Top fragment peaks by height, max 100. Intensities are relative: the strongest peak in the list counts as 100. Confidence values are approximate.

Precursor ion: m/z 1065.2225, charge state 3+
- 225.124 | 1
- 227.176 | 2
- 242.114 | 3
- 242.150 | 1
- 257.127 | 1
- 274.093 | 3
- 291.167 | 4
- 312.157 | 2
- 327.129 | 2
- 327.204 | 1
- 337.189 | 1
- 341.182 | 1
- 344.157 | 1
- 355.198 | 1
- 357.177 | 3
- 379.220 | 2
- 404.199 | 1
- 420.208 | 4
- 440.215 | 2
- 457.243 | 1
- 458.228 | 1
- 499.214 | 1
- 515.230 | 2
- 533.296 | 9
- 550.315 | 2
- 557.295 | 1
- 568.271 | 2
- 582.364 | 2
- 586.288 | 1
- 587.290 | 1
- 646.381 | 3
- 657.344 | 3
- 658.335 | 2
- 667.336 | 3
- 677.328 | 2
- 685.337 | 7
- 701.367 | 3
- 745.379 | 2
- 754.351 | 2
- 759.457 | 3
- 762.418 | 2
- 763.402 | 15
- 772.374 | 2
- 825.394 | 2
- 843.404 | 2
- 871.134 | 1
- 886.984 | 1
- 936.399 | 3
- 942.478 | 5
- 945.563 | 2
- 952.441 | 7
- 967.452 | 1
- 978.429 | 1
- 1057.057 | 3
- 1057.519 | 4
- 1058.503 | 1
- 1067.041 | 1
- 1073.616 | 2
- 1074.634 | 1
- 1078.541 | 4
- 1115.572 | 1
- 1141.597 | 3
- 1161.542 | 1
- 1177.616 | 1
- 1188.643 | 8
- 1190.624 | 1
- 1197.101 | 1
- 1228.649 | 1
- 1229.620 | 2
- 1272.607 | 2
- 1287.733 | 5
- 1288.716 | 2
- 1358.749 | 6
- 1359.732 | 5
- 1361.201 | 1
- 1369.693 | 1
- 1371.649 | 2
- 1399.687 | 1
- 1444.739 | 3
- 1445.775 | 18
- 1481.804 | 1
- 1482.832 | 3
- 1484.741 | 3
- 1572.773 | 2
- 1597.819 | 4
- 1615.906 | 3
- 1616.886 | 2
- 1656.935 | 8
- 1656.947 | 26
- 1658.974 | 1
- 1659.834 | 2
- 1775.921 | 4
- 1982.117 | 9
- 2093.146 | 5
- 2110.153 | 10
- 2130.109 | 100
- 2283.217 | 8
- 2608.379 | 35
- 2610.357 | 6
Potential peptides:
#1 ELSQQPTQGDQPLDPVTFIQTLPSELRR [strong, 90%]
Mods: none | Calculated monoisotopic mass: 3192.6415 Da | Mass error: +1.3 ppm | Backbone bonds with an ion: 8 of 27 | Source protein: E3 ubiquitin-protein ligase HUWE1 isoform X1 (huwe1, A0AC58IK23) | Protein positions: 3134-3161 | Organism: Danio rerio | Neutral mass: 3192.646 Da | Order not shown by the fragments: E1-Q4, P6-Q8, G9-D10, P12-D14, P15-I19, Q20-L22, P23-R28
Interpreted peaks: 379.220 -> y6++; 550.315 -> y9++; 1656.947 -> y14; 1982.117 -> y17; 2110.153 -> y18; 1141.597 -> y20++; 2608.379 -> y23; 458.228 -> b4; 586.288 -> b5; 2093.146 -> y18-NH3; 1359.732 -> y24-H2O++; 225.124 -> b2-H2O; 312.157 -> b3-H2O; 440.215 -> b4-H2O; 568.271 -> b5-H2O; 952.441 -> b9-NH3; 344.157 -> int SQQ; 457.243 -> int LSQQ; 499.214 -> int PTQGD

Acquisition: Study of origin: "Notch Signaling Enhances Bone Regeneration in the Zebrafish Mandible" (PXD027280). Sample from Danio rerio. Peptides were generated by digestion with trypsin. Recorded on Q Exactive HF. Charge deconvolution was applied to those fragments whose charge was readable.